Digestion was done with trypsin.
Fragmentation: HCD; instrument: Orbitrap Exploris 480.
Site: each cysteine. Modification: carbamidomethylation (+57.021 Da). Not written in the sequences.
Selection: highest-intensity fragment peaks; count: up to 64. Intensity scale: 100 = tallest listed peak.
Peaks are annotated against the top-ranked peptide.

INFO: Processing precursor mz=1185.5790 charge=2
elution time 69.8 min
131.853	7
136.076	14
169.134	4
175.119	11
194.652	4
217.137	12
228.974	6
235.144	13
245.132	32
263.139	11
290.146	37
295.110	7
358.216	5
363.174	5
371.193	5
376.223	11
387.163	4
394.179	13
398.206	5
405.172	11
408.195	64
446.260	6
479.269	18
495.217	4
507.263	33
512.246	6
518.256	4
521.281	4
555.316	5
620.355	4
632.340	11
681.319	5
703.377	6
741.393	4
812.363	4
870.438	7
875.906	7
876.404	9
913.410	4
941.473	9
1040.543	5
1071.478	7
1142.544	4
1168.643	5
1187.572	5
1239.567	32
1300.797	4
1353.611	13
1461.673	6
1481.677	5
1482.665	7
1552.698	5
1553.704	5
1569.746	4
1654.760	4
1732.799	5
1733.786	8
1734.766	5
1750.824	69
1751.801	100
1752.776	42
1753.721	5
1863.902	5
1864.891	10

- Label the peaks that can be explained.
  y1 +R 175.12; y2 +D 290.15; y3 +D 405.17; y4 +L 518.26; y5 +Y 681.32; y6 +M 812.36; y7 +T 913.41; y9 +GT 1071.48; y11 +PA 1239.57; y12 +N 1353.61; y13 +Q 1481.68; y14 +A 1552.70; y16++ +PT 875.91; y17 +I 1863.90; b2 +LM 245.13; b3 +Y 408.20; b4 +V 507.26; y3-H2O 387.16; y16-H2O 1732.80; y16-NH3 1733.79; a2 217.14; a4 479.27; YV-CO internal 235.14; YV internal 263.14; MY internal 295.11; YVI internal 376.22; MYV internal 394.18; PTAQ internal 398.21; PTAQN internal 512.25; Y immonium 136.08; y16++ isotope 876.40; y14 isotope 1553.70; y17 isotope 1864.89

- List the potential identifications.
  {"LMYVIPTAQNPAGTTMYLDDR": "99%"}

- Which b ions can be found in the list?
  b2, b3 and b4.

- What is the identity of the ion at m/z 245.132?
  The peak at m/z 245.132 is the ion b2, which here means the first 2 residues (LM), charge 1+.